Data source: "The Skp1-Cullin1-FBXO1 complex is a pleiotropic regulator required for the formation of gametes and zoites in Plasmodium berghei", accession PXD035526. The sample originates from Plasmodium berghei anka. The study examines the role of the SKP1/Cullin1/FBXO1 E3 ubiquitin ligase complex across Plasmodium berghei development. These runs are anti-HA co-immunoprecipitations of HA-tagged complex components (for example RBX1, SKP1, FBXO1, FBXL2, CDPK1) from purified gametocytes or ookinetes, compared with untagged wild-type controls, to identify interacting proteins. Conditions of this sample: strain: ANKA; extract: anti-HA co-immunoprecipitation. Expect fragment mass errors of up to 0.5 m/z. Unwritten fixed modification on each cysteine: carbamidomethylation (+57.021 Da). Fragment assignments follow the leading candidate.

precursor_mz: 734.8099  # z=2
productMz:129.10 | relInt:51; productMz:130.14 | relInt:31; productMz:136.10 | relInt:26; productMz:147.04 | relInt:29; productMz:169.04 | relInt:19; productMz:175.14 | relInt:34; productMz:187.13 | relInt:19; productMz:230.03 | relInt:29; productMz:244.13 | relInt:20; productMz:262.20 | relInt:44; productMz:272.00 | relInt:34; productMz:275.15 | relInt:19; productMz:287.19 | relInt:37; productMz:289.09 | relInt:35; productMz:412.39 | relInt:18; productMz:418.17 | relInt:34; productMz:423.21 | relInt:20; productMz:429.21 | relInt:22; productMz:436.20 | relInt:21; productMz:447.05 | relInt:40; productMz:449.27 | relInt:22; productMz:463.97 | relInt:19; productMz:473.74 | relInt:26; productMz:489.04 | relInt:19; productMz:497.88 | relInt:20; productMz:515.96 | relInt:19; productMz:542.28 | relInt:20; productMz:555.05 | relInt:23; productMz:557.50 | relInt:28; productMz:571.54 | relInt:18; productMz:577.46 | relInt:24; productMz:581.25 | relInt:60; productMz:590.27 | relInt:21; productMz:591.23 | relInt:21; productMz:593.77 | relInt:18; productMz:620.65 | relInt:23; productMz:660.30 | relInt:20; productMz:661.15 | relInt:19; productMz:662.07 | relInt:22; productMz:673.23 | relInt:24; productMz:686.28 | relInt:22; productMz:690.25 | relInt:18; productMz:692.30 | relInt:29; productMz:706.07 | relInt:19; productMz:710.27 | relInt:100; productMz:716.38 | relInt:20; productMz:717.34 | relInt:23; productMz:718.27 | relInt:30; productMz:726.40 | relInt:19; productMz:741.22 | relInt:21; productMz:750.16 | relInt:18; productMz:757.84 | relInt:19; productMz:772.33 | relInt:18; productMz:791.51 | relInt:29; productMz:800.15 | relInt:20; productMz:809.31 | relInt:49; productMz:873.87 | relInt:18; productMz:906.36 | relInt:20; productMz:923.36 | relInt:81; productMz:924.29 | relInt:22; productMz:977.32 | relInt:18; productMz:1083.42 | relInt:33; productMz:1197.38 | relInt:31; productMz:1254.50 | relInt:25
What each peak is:
| m/z | ion |
|---|---|
| 175.14 | y1 |
| 289.09 | y2 |
| 418.17 | y3 |
| 581.25 | y4 |
| 710.27 | y5 |
| 809.31 | y6 |
| 923.36 | y7 |
| 1083.42 | y8 |
| 542.28 | y8++ |
| 1197.38 | y9 |
| 1254.50 | y10 |
| 272.00 | b3 |
| 660.30 | b6 |
| 692.30 | y5-H2O |
| 906.36 | y7-NH3 |
| 741.22 | b7-H2O |
| 187.13 | a2 |
| 244.13 | a3 |
| 136.10 | imm Y |
| 924.29 | y7 13C |
Putative IDs:
* VN[+0.9840]GNCNVEYENR | 99%
PTMs: deamidation on N2
Elemental formula: C58H89N19O24S
Monoisotopic mass: 1467.6049 Da
Intensity explained: 41%
Observed mass: 1467.605 Da
Stretches of unproven order: V1-N2